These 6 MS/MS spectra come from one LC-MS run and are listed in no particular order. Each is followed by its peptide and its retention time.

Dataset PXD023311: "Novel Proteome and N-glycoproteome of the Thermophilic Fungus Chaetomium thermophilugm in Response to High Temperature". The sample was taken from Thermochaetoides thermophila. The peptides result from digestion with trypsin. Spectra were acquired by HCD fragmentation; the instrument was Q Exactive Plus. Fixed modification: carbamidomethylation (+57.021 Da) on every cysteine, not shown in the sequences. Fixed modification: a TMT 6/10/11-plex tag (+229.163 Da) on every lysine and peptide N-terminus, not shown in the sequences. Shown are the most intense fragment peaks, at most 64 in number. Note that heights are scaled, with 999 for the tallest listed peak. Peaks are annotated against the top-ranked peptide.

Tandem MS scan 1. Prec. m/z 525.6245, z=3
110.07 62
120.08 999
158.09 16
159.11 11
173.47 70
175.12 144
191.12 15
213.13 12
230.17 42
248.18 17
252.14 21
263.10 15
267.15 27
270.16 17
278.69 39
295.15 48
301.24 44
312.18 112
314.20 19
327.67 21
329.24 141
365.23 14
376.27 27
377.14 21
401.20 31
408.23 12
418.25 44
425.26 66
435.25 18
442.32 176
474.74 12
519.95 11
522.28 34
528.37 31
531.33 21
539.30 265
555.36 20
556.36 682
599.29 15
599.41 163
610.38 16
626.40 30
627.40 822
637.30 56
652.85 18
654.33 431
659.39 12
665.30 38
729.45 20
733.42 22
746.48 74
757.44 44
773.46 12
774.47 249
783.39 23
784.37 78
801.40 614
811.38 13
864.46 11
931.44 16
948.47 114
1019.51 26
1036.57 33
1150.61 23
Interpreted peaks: 175.12 [y1 +R]; 312.18 [y2 +H]; 425.26 [y3 +L]; 213.13 [y3^2]; 539.30 [y4 +N]; 270.16 [y4^2]; 654.33 [y5 +D]; 327.67 [y5^2]; 801.40 [y6 +F]; 401.20 [y6^2]; 948.47 [y7 +F]; 474.74 [y7^2]; 1019.51 [y8 +A]; 329.24 [b1 +V]; 442.32 [b2 +L]; 556.36 [b3 +N]; 627.40 [b4 +A]; 774.47 [b5 +F]; 1036.57 [b7 +FD]; 1150.61 [b8 +N]; 158.09 [y1-NH3]; 295.15 [y2-NH3]; 408.23 [y3-NH3]; 522.28 [y4-NH3]; 637.30 [y5-NH3]; 783.39 [y6-H2O]; 784.37 [y6-NH3]; 931.44 [y7-NH3]; 610.38 [b4-NH3]; 757.44 [b5-NH3]; 301.24 [a1]; 528.37 [a3]; 599.41 [a4]; 746.48 [a5]; 519.95 [prec-NH3^3]; 263.10 [int FD]; 377.14 [int FDN]; 110.07 [Imm-H]; 120.08 [Imm-F]; 230.17 [cleaved tag]
Ranking:
  VLNAFFDNLHR, 0.99
Elution time: 31.1 minutes

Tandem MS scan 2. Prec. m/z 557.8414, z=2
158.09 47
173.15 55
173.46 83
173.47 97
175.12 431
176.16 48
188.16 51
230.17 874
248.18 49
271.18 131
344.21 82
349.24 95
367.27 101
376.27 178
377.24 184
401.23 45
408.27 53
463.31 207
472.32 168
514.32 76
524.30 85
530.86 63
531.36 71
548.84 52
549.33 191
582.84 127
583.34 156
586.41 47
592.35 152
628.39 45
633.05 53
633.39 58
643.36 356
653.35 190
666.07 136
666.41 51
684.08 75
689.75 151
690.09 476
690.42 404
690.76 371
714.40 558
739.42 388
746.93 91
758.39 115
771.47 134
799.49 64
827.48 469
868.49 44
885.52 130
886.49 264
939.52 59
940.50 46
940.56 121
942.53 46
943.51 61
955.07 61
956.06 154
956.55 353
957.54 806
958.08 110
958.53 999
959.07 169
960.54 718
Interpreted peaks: 175.12 [y1 +R]; 472.32 [y4 +AII]; 771.47 [y7 +GLE]; 344.21 [b1 +N]; 401.23 [b2 +G]; 514.32 [b3 +L]; 643.36 [b4 +E]; 714.40 [b5 +A]; 827.48 [b6 +I]; 940.56 [b7 +I]; 158.09 [y1-NH3]; 271.18 [y2-NH3]; 377.24 [y7-H2O^2]; 799.49 [a6]; 548.84 [prec-H2O^2]; 549.33 [prec-NH3^2]; 230.17 [cleaved tag]
Ranking:
  NGLEAIIR, 0.99
Elution time: 22.3 minutes

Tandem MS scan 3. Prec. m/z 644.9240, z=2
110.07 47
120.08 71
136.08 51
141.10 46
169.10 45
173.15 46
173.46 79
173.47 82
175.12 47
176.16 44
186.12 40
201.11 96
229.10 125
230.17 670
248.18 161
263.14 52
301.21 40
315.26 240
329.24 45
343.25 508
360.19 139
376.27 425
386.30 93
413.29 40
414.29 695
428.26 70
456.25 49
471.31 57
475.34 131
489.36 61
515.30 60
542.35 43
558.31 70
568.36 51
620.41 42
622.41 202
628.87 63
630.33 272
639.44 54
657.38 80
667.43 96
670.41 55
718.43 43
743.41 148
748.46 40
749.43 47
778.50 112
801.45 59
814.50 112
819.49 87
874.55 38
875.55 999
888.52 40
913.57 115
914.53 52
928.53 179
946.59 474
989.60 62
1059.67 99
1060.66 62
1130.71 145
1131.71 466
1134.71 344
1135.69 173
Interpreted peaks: 376.27 [y1 +K]; 475.34 [y2 +V]; 622.41 [y3 +F]; 778.50 [y5 +GV]; 875.55 [y6 +P]; 946.59 [y7 +A]; 343.25 [b1 +I]; 414.29 [b2 +A]; 568.36 [b4 +PG]; 667.43 [b5 +V]; 814.50 [b6 +F]; 913.57 [b7 +V]; 315.26 [a1]; 386.30 [a2]; 639.44 [a5]; 141.10 [int AP-CO]; 169.10 [int AP]; 120.08 [Imm-F]; 230.17 [cleaved tag]
Ranking:
  IAPGVFVK, 0.99
Elution time: 25.1 minutes

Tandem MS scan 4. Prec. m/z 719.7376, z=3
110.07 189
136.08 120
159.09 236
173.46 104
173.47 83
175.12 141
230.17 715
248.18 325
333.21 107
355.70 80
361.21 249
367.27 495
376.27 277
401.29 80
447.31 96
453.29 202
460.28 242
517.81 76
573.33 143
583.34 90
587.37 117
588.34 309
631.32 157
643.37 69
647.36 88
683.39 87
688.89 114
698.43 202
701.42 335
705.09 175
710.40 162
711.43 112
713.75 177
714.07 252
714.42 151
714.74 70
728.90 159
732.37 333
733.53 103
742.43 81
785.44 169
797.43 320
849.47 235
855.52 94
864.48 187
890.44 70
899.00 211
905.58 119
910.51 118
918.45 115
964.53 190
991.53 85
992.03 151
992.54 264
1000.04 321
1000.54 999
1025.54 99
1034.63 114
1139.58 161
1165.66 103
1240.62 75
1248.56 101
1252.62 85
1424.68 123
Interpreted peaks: 376.27 [y1 +K]; 733.53 [y2 +K]; 367.27 [y2^2]; 905.58 [y4 +GD]; 453.29 [y4^2]; 1034.63 [y5 +E]; 517.81 [y5^2]; 1165.66 [y6 +M]; 583.34 [y6^2]; 647.36 [y7^2 +Q]; 728.90 [y8^2 +Y]; 785.44 [y9^2 +L]; 849.47 [y10^2 +Q]; 899.00 [y11^2 +V]; 361.21 [b1 +M]; 460.28 [b2 +V]; 588.34 [b3 +Q]; 701.42 [b4 +L]; 864.48 [b5 +Y]; 992.54 [b6 +Q]; 1252.62 [b8 +ME]; 1424.68 [b10 +GD]; 333.21 [a1]; 136.08 [Imm-Y]; 230.17 [cleaved tag]
Ranking:
  MVQLYQMEGDKK, 0.99
Elution time: 23.0 minutes

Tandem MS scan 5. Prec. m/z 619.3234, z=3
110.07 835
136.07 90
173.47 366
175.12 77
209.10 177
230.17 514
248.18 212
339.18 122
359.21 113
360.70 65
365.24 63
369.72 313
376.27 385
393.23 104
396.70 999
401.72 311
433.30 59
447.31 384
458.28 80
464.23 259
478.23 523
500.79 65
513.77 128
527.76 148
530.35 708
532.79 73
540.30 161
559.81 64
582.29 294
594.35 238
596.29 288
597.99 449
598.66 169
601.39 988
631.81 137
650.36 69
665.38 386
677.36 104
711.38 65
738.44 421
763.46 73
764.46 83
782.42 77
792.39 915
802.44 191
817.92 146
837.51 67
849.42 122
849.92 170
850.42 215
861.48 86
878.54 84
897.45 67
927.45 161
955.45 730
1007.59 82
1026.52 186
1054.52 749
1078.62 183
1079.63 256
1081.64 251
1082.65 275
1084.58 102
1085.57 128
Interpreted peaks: 376.27 [y1 +K]; 447.31 [y2 +A]; 594.35 [y3 +M(ox)]; 665.38 [y4 +A]; 802.44 [y5 +H]; 401.72 [y5^2]; 532.79 [y7^2 +YV]; 393.23 [b1 +Y]; 540.30 [b2 +F]; 677.36 [b3 +H]; 339.18 [b3^2]; 792.39 [b4 +D]; 396.70 [b4^2]; 955.45 [b5 +Y]; 478.23 [b5^2]; 1054.52 [b6 +V]; 527.76 [b6^2]; 596.29 [b7^2 +H]; 631.81 [b8^2 +A]; 530.35 [y3-CH4SO]; 601.39 [y4-CH4SO]; 738.44 [y5-CH4SO]; 369.72 [y5-CH4SO^2]; 837.51 [y6-CH4SO]; 500.79 [y7-CH4SO^2]; 365.24 [a1]; 927.45 [a5]; 1026.52 [a6]; 597.99 [prec-CH4SO^3]; 209.10 [int HA]; 110.07 [Imm-H]; 136.07 [Imm-Y]; 230.17 [cleaved tag]
Ranking:
  YFHDYVHAM(ox)AK, 0.99
Elution time: 15.5 minutes

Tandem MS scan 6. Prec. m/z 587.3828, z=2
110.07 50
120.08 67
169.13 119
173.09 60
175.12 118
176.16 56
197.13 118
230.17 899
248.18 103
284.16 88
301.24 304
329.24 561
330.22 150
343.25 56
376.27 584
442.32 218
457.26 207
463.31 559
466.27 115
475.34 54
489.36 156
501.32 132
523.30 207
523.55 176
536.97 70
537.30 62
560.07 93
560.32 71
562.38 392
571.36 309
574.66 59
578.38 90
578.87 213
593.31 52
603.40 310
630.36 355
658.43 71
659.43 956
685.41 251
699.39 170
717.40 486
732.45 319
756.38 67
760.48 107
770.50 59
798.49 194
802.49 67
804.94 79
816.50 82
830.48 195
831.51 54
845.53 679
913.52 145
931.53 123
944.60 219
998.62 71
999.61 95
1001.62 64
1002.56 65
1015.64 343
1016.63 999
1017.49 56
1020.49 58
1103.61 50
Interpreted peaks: 376.27 [y1 +K]; 475.34 [y2 +V]; 603.40 [y4 +AG]; 732.45 [y5 +E]; 831.51 [y6 +V]; 343.25 [b1 +L]; 442.32 [b2 +V]; 571.36 [b3 +E]; 798.49 [b6 +AGV]; 770.50 [a6]; 578.38 [prec-H2O^2]; 578.87 [prec-NH3^2]; 230.17 [cleaved tag]
Ranking:
  LVEAGVK, 0.90
Elution time: 21.8 minutes